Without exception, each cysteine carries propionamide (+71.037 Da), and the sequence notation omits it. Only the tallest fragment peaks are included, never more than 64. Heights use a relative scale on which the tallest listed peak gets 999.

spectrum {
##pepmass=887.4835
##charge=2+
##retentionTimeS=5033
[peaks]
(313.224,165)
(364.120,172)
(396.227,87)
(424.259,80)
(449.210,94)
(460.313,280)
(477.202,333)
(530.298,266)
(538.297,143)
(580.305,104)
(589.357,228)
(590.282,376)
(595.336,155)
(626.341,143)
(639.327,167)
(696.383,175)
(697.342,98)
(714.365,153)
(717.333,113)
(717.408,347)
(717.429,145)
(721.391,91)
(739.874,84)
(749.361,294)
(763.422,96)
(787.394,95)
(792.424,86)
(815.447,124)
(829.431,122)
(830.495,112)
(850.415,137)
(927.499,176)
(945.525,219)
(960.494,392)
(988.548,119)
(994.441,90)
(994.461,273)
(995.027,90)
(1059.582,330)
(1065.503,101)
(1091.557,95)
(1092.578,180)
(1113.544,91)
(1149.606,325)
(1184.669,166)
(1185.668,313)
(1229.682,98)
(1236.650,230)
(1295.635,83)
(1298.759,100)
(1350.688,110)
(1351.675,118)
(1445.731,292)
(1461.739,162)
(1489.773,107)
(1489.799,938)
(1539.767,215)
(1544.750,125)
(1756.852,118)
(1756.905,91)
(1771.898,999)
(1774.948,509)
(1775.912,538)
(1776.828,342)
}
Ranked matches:
- SM(+15.99)EILPVGTLNVM(+15.99)LPK | fairly high
Calculated mass: 1772.9416 Da
Share of listed intensity explained: 13%
Bonds covered: 6 of 15
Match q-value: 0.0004
Precursor neutral mass: 1772.952 Da
Fragment assignments: b3 364.12, a4 449.21, b4 477.20, b5 590.28, y6 717.41, y7 830.50, y9 988.55, y11 1184.67

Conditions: Species of origin: Homo sapiens. Experimental condition: material: cerebral cortex; clinical group: Alzheimer disease; extract: sarkosyl-insoluble fraction. Protease for the digest: trypsin. For these measurements the instrument was timsTOF Pro.